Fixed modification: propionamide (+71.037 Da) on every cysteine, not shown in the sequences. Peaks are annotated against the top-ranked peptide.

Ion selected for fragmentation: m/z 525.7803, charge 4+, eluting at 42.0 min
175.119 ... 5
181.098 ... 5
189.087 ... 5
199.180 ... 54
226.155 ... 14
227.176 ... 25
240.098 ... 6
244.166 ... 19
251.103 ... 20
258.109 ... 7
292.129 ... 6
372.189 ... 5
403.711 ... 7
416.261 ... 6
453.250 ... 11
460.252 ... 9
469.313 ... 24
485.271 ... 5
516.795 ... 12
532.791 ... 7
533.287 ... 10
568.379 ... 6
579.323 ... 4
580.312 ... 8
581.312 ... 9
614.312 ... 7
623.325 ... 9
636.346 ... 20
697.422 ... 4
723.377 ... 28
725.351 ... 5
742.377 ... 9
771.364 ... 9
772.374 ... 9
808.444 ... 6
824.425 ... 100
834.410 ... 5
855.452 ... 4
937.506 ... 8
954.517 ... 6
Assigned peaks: y2-H2O at 226.16; y2 at 244.17; b3 at 372.19; y4 at 469.31; b4 at 485.27; y9-H2O 2+ at 532.79; y9-NH3 2+ at 533.29; y5 at 568.38; b5 at 614.31; y10 2+ at 623.33; y6 at 697.42; b6-NH3 at 725.35; b6 at 742.38; y7-NH3 at 808.44; b7 at 855.45; y8-NH3 at 937.51; y8 at 954.52
Suggested sequence: NKELEQLYQEQEVPKPK (prob. 0.99)
Elemental formula: C93H150N24O31
Calculated mass: 2099.0899 Da
Bond coverage: 10 of 16
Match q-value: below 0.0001
Protein's organism: Bos taurus
Measured neutral mass: 2099.092 Da
Order not shown by the fragments: N1-E3, Y8-Q9, E10-Q11, P14-K15, P16-K17
Probably co-isolated: LLTSGYLQR, charge 2, m/z 525.80; its peaks: y1 at 175.12; b2 at 227.18; y3 at 416.26; y4 at 579.32; y5 at 636.35; y6 at 723.38; y7 at 824.43

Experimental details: The sample material stems from Bos taurus. Recorded for this sample: strain: German Holstein; material: kidney cortex and medulla; medium: total mixed ration, 15% crude protein. The digest was prepared with trypsin. The mass spectrometer used for acquisition was Q Exactive HF.